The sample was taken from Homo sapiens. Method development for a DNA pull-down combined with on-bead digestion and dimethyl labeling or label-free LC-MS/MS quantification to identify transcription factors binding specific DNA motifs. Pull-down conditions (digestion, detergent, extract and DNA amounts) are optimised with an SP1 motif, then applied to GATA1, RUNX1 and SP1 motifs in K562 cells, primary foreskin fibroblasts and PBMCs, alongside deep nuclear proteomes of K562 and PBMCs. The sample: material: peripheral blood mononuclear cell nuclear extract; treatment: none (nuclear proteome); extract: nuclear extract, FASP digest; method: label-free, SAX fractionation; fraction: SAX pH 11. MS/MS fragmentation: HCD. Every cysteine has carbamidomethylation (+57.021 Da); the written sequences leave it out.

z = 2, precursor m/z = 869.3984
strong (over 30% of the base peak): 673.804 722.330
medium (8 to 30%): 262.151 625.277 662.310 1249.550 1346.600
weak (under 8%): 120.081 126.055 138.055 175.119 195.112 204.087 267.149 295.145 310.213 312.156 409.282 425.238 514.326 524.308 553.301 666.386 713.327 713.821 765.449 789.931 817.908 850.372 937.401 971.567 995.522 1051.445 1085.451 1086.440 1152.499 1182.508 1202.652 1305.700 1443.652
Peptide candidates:
#1 FFPPPTNSGMPTSDSR, 99%
PTMs: none
Formula: C76H112N20O25S
Monoisotopic mass: 1736.7828 Da
Error: -0.3 ppm
Share of listed intensity explained: 79%
Species: Homo sapiens
Observed mass: 1736.782 Da
Annotated peaks: 120.08 Imm-F, 175.12 y1, 195.11 int. PP, 262.15 y2, 267.15 a2, 295.15 b2, 625.28 y12²⁺, 662.31 y6, 673.80 y13²⁺, 713.33 y14-H2O²⁺, 713.82 y14-NH3²⁺, 722.33 y14²⁺, 850.37 y8, 937.40 y9, 1051.45 y10, 1152.50 y11, 1249.55 y12, 1346.60 y13, 1443.65 y14